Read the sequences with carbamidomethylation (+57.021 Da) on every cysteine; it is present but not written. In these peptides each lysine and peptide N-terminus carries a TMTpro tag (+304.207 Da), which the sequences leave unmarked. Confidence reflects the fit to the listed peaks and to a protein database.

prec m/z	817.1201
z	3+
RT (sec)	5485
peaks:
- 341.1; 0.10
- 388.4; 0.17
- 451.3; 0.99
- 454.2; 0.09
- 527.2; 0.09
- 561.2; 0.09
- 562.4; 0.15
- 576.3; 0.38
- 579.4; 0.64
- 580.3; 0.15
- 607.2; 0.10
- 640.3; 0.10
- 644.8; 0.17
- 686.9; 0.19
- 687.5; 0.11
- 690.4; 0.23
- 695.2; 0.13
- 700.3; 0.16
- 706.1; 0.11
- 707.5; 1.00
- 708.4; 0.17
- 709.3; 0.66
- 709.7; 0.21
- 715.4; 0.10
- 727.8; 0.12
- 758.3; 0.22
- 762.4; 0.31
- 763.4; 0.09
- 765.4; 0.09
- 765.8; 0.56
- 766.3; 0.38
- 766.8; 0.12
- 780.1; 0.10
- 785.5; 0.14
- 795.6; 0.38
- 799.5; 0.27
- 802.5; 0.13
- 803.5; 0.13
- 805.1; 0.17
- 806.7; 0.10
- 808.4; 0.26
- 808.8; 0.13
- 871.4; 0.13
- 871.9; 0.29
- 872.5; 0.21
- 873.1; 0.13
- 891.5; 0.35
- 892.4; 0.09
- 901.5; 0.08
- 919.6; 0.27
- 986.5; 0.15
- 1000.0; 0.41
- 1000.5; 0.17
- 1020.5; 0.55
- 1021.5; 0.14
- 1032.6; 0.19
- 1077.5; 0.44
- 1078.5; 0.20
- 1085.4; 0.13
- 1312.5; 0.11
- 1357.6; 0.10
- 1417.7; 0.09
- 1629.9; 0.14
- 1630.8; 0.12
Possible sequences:
- TAVWEEGPGGELVIQQK (99%)
Intensity explained: 66%; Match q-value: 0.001; Protein match: GTPase Era, mitochondrial (ERAL1, O75616); Location: 372-388; Organism: Homo sapiens
Fragment assignments:
y1	451.3
y2-NH3	562.4
b3	576.3
y2	579.4
y2 13C	580.3
b10++	644.8
y10++	686.9
y3-NH3	690.4
y3	707.5
y3 13C	708.4
b11++	709.3
y11++	715.4
b4	762.4
b4 13C	763.4
b12++	765.8
y12++	780.1
y4-H2O	802.5
y4-NH3	803.5
b14++	871.9
b5	891.5
b5 13C	892.4
y5-H2O	901.5
y5	919.6
b16++	1000.0
b6	1020.5
b6 13C	1021.5
y6	1032.6
b7	1077.5
b7 13C	1078.5
b11	1417.7
b13	1629.9
b13 13C	1630.8

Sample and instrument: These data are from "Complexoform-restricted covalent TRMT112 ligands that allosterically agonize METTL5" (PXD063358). Derived from Homo sapiens. The sample: strain: Ramos; material: cells; extract: streptavidin enrichment of probe-labelled proteins (protein-directed ABPP); method: TMT multiplex, MS3, Orbitrap; multiplexed conditions: DMSO or competitors FWG-1A, FWG-1B, FWG-2A, FWG-2B (50 µM, 3 h) followed by alkyne probes FWG-3A, FWG-3B, FWG-4A, FWG-4B (10 µM, 1 h); fraction: 07. Enzyme: trypsin. For these spectra the fragmentation method was CID. MS2 resolution: low (0.5 m/z tolerance).